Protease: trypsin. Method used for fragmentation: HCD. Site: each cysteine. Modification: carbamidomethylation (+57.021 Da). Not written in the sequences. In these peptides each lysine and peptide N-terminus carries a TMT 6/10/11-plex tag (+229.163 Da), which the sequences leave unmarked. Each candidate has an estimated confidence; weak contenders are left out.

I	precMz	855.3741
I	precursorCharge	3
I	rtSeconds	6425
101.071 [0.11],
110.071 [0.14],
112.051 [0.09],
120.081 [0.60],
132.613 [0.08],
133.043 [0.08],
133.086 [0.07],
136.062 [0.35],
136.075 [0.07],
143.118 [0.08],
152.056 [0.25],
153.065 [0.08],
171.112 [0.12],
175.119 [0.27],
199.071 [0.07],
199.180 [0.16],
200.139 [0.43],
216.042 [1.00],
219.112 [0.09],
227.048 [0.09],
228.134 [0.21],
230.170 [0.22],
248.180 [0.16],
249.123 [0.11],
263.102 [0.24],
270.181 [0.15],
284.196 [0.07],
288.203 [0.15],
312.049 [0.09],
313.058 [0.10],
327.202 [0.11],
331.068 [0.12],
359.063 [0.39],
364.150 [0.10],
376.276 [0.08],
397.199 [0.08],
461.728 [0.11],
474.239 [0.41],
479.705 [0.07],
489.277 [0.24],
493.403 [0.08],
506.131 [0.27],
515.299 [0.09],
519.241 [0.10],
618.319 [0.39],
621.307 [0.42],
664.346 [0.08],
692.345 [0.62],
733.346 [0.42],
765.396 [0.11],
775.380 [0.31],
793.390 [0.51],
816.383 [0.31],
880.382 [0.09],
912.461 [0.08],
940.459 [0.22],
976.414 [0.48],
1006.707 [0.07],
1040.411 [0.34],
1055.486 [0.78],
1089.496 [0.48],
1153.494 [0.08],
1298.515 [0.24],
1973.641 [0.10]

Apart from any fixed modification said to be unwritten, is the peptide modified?
Yes. Modification entry: phosphorylation on Y8 and oxidation on M12.

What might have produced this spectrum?
EDFATFDY[Phospho]ILCM[Oxidation]DESNLR
Certainty: very high, 99%

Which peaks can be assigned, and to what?
216.042 is imm Y(ph), 1055.486 is b7, 692.345 is b4, 120.081 is imm F, 793.390 is b5, 976.414 is y8-CH4SO, 1089.496 is y9-CH4SO, 200.139 is internal-NL-CO, 621.307 is b3, 733.346 is y6, 474.239 is b2, 618.319 is y5, 359.063 is internal-DY[Phospho], 1040.411 is y8, 816.383 is y7-CH4SO, 775.380 is b5-H2O, 175.119 is y1, 506.131 is internal-FDY[Phospho], 489.277 is y4, 263.102 is internal-DF, 1298.515 is b8, 230.170 is intact tag, 940.459 is b6, 228.134 is internal-NL, 288.203 is y2, 331.068 is internal-DY[Phospho]-CO, 249.123 is internal-TF, 765.396 is a5, 364.150 is internal-TFD, 880.382 is y7, 219.112 is internal-FA, 912.461 is a6, 1153.494 is y9, 133.043 is imm C(cam), 664.346 is a4, 136.075 is imm Y

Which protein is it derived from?
Low molecular weight phosphotyrosine protein phosphatase (ACP1, P24666), residues 81 to 98.